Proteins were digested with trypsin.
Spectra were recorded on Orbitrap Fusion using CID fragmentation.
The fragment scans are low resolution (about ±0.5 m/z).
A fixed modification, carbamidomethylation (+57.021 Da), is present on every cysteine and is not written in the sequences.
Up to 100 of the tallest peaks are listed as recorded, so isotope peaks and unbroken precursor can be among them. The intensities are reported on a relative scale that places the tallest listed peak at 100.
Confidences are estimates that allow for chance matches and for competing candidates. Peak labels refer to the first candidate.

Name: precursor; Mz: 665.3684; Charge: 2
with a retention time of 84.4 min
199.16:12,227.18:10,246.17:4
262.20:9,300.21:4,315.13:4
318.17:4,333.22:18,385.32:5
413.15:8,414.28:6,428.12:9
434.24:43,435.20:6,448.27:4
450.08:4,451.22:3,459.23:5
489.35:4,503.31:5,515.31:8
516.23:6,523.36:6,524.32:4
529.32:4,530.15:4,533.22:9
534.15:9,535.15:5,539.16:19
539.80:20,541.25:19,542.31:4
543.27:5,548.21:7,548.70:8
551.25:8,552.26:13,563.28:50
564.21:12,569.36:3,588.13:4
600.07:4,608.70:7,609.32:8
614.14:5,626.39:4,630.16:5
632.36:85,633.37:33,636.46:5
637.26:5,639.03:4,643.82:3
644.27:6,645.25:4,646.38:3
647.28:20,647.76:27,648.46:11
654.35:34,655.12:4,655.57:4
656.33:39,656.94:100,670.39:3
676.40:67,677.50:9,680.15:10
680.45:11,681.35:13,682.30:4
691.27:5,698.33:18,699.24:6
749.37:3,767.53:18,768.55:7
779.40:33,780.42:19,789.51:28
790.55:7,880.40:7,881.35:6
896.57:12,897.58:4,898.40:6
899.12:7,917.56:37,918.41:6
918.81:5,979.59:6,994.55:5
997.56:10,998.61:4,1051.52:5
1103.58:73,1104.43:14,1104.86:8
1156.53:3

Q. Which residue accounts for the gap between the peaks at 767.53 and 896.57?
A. Here the gap is 129.04, a match for glutamate (E) with its residue mass of 129.04.

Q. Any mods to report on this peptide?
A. Nope.

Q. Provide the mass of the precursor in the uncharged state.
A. From (m/z − 1.00728) × 2 we get 1328.722 Da.

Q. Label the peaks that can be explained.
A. y2 +AR = 246.17, y3 +S = 333.22, y4 +T = 434.24, y5 +E = 563.28, y6 +L = 676.40, y7 +I = 789.51, y8 +Q = 917.56, y10 +GE = 1103.58, y10(2+) = 552.26, y11(2+) +L = 609.32, b2 +LL = 227.18, b5 +GEQ = 541.25, b6 +I = 654.35, b7 +L = 767.53, b8 +E = 896.57, b9 +T = 997.56, b5-H2O = 523.36, b6-H2O = 636.46, b9-H2O = 979.59, a2 = 199.16, a4 = 385.32, a6 = 626.39, prec-H2O(2+) = 656.33, y4 13C = 435.20, b5 13C = 542.31, y5 13C = 564.21, y6 13C = 677.50, b7 13C = 768.55, y7 13C = 790.55, b8 13C = 897.58, y8 13C = 918.41, b9 13C = 998.61, y10 13C = 1104.43

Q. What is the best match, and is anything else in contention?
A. LLGEQILETSAR 99%

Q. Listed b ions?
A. b2, b5, b6, b7, b8 and b9.

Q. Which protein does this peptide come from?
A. AB hydrolase-1 domain-containing protein (AB1Y20_018301, A0AB34JRC2), residues 182 to 193.

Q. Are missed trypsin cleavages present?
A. No missed cleavages.

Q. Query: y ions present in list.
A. y2, y3, y4, y5, y6, y7, y8, y10 and y11.